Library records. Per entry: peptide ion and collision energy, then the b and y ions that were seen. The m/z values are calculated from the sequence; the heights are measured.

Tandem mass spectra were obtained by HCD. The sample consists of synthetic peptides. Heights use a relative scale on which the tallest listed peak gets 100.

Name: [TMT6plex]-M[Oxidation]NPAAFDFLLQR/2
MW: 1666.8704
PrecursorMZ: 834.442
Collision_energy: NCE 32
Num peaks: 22
175.12 30 y1
303.18 6 y2
377.21 19 b1
416.26 5 y3
491.25 18 b2
529.35 3 y4
588.30 1 b3
589.32 2 y10^2
676.41 100 y5
730.38 10 b5
791.44 8 y6
877.44 4 b6
938.51 9 y7
992.47 25 b7
1009.55 13 y8
1080.58 7 y9
1139.54 6 b8
1177.64 49 y10
1252.62 6 b9
1291.68 27 y11
1365.71 4 b10
1493.77 2 b11

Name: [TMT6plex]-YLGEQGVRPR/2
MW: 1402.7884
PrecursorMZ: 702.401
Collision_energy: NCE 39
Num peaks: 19
175.12 17 y1
272.17 64 y2
393.23 100 b1
428.27 8 y3
506.32 33 b2
527.34 3 y4
563.34 19 b3
566.82 44 b8^2
584.36 8 y5
615.35 11 b9^2
692.38 50 b4
712.42 25 y6
820.44 22 b5
841.46 3 y7
877.46 28 b6
898.49 25 y8
976.53 19 b7
1011.57 19 y9
1132.63 14 b8

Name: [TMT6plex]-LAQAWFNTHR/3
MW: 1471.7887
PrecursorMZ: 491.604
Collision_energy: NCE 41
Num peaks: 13
156.59 2 y2^2
175.12 39 y1
312.18 10 y2
343.25 39 b1
413.23 12 y3
414.29 62 b2
527.27 32 y4
542.35 100 b3
613.39 53 b4
674.34 43 y5
799.47 3 b5
860.42 8 y6
931.45 2 y7

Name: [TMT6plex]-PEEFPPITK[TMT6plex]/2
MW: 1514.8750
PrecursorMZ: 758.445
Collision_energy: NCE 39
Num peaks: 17
327.22 1 b1
344.23 1 y4^2
376.28 28 y1
392.76 5 y5^2
456.27 32 b2
477.32 34 y2
585.31 86 b3
590.41 7 y3
687.46 31 y4
732.38 55 b4
784.51 100 y5
829.43 10 b5
931.58 13 y6
1039.57 4 b7
1060.62 3 y7
1140.61 1 b8
1189.67 1 y8

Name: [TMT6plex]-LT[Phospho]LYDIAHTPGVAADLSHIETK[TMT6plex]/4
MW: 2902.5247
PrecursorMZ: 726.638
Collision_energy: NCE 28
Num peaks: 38
343.25 1 b1
376.28 6 y1
428.76 9 y5^2
472.27 3 y6^2
477.32 7 y2
522.96 3 y13^3
524.27 3 b2
528.82 9 y7^2
556.64 2 y14^3
586.33 1 y8^2
602.33 7 y15^3
606.37 26 y3
618.82 22 b8^2
621.85 2 y9^2
626.01 1 y16^3
637.35 1 b3
657.37 3 y10^2
663.70 9 y17^3
669.34 48 b9^2
706.90 13 y11^2
719.45 14 y4
729.03 8 b18^3
735.41 6 y12^2
766.73 6 b19^3
783.94 100 y13^2
794.10 5 y20^3
795.91 1 b12^2
809.74 4 b20^3
831.43 2 b13^2
834.46 17 y14^2
856.51 3 y5
902.99 4 y15^2
915.44 11 b5
924.46 5 b15^2
943.54 3 y6
1024.52 2 b17^2
1028.53 3 b6
1099.56 9 b7

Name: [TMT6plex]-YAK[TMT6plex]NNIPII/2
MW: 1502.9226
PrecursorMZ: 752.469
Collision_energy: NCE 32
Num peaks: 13
245.19 2 y2
342.24 16 y3
393.23 3 b1
464.27 1 b2
468.29 2 b4^2
525.31 49 b5^2
581.85 100 b6^2
630.38 10 b7^2
686.92 30 b8^2
935.57 1 b4
1049.61 8 b5
1111.70 1 y8
1162.70 13 b6

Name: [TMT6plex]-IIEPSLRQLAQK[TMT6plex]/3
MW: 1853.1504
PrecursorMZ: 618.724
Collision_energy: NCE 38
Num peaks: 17
343.25 50 b1
376.28 30 y1
456.34 20 b2
486.81 3 y6^2
504.33 20 y2
519.83 20 b7^2
575.37 33 y3
585.38 60 b3
635.40 100 y9^2
675.92 3 b10^2
688.46 17 y4
699.92 20 y10^2
739.95 7 b11^2
756.46 57 y11^2
769.47 13 b5
816.51 20 y5
882.55 7 b6

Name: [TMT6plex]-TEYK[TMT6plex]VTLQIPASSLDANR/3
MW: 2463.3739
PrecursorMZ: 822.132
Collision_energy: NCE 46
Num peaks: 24
175.12 52 y1
238.12 7 y4^2
289.16 8 y2
331.22 19 b1
360.20 100 y3
460.26 42 b2
475.23 12 y4
490.79 28 b4^2
540.33 26 b5^2
588.31 5 y5
590.85 45 b6^2
623.32 20 b3
647.39 18 b7^2
675.34 4 y6
711.42 25 b8^2
762.37 9 y7
767.97 3 b9^2
833.41 10 y8
895.53 4 b12^2
921.54 3 y15^2
930.46 36 y9
980.58 10 b4
1043.55 5 y10
1079.65 3 b5

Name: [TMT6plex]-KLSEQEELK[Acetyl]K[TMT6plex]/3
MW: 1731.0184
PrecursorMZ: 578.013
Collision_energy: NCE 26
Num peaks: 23
273.69 15 y2^2
330.24 16 y3^2
344.22 3 b4^2
376.28 100 y1
394.76 4 y4^2
408.24 9 b5^2
459.28 5 y5^2
471.35 25 b2
472.77 24 b6^2
537.29 32 b7^2
546.38 94 y2
558.38 16 b3
593.83 10 b8^2
659.47 44 y3
678.88 5 b9^2
687.42 24 b4
788.51 23 y4
815.48 12 b5
917.55 10 y5
944.53 10 b6
1045.61 2 y6
1073.57 10 b7
1186.65 4 b8

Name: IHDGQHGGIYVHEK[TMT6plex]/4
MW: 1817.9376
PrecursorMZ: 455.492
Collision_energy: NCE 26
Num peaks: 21
251.15 28 b2
321.69 30 y3^2
344.66 9 b6^2
376.28 20 y1
401.68 7 b8^2
423.57 20 y9^3
438.88 9 b12^3
452.76 7 y5^2
458.23 5 b9^2
485.26 15 y11^3
505.32 46 y2
523.61 100 y12^3
537.81 9 y7^2
539.76 15 b10^2
551.26 11 b5
566.32 48 y8^2
569.29 79 y13^3
589.29 13 b11^2
634.85 16 y9^2
642.38 20 y3
1078.51 5 b10

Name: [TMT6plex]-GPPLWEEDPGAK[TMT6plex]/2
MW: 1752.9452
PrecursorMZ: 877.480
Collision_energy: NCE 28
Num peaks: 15
287.19 8 b1
376.28 8 y1
384.24 5 b2
594.38 7 b4
601.39 100 y4
716.41 4 y5
734.39 17 y11^2
780.46 5 b5
845.46 4 y6
909.50 5 b6
974.50 4 y7
1038.55 4 b7
1153.57 46 b8
1160.58 4 y8
1467.77 3 y11

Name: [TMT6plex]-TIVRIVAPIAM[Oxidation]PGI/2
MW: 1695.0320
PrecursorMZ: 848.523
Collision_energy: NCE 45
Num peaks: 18
132.10 3 y1
189.12 14 y2
286.18 100 y3
331.22 29 b1
433.21 1 y4
444.30 38 b2
491.83 31 b7^2
540.36 76 b8^2
543.37 27 b3
596.90 48 b9^2
632.42 31 b10^2
699.47 17 b4
812.56 5 b5
911.62 8 b6
982.66 13 b7
1079.71 5 b8
1192.80 7 b9
1263.83 10 b10

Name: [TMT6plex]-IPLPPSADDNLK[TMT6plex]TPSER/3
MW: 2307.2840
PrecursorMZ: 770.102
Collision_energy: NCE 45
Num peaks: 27
175.12 49 y1
304.16 4 y2
343.25 100 b1
391.19 2 y3
440.31 23 b2
473.78 2 y6^2
488.25 33 y4
530.32 3 y7^2
553.39 41 b3
587.34 21 y8^2
589.29 14 y5
644.86 12 y9^2
702.37 2 y10^2
737.89 3 y11^2
781.40 6 y12^2
829.93 19 y13^2
878.46 11 y14^2
946.55 8 y6
983.53 2 y16^2
1059.64 4 y7
1173.68 17 y8
1288.71 9 y9
1403.73 4 y10
1474.77 2 y11
1561.80 4 y12
1658.85 6 y13
1755.91 2 y14